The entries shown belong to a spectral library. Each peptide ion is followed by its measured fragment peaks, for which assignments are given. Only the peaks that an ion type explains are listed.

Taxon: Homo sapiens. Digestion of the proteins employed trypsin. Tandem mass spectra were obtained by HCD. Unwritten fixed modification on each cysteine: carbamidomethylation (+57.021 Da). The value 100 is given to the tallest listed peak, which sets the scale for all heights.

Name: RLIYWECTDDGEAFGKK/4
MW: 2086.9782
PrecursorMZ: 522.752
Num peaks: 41
102.055 25 immonium E
120.081 51 immonium F
129.102 24 y1-H2O
130.086 7 y1-NH3
133.043 12 immonium C(cam)
136.075 100 immonium Y
147.113 10 y1
159.091 70 immonium W
186.123 9 internal GK
187.072 3 internal GE
189.085 4 internal TD-CO
191.117 42 internal AF-CO
199.070 2 internal TD-H2O
217.081 2 internal TD
219.112 13 internal AF
234.090 7 internal CT-CO
242.195 2 a2
244.073 2 internal CT-H2O
262.083 5 internal CT
270.191 6 b2
276.134 13 internal AFG
332.229 11 y3
333.191 3 internal FGK
355.279 13 a3
383.275 29 b3
426.214 3 y8²⁺
479.297 12 y4
483.727 3 y9²⁺
518.342 23 a4
534.252 12 y10²⁺
546.338 60 b4
550.333 15 y5
605.762 3 y11-NH3²⁺
614.262 11 y11²⁺
669.780 8 y12-H2O²⁺
732.413 27 b5
736.392 13 y7
851.428 11 y8
861.451 7 b6
966.448 13 y9
1067.496 8 y10
Probability correct: 0.99